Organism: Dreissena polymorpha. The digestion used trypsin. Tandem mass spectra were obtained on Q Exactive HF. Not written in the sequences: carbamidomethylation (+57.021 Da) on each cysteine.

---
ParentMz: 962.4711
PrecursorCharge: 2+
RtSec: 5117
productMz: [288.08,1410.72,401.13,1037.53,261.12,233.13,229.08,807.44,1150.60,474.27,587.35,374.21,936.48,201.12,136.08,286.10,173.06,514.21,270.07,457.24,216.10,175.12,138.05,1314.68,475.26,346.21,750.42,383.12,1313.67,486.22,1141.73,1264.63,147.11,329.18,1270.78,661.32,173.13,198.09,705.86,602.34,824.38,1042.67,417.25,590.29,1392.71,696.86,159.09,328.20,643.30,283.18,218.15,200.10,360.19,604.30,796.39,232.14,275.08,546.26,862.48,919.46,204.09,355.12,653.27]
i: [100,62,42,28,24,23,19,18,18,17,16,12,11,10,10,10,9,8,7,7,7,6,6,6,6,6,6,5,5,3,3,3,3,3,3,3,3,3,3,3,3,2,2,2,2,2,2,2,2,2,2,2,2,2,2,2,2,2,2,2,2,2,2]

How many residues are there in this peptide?
18 residues.

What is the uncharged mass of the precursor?
It is 1922.928 Da, since (m/z − 1.00728) × 2 gives that value.

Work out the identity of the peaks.
147.11 [y1], 218.15 [y2], 346.21 [y3], 417.25 [y4], 474.27 [y5], 587.35 [y6], 750.42 [y7], 807.44 [y8], 936.48 [y9], 1037.53 [y10], 1150.60 [y11], 1313.67 [y12], 1410.72 [y13], 705.86 [y13++], 229.08 [b2], 286.10 [b3], 401.13 [b4], 514.21 [b5], 201.12 [y2-NH3], 328.20 [y3-H2O], 329.18 [y3-NH3], 457.24 [y5-NH3], 1392.71 [y13-H2O], 696.86 [y13-H2O++], 383.12 [b4-H2O], 486.22 [a5], 173.06 [int DG], 200.10 [int AQ], 233.13 [int PY-CO], 261.12 [int PY], 288.08 [int DGD], 374.21 [int IPY], 661.32 [int PYLTEG], 136.08 [imm Y], 1314.68 [y12 isotope]

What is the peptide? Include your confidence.
(+42.01)-ADGDIPYLTEGYLGAQAK 99%

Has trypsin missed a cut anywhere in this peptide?
No site was missed.

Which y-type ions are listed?
y1, y2, y3, y4, y5, y6, y7, y8, y9, y10, y11, y12 and y13.

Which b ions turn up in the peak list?
b2, b3, b4 and b5.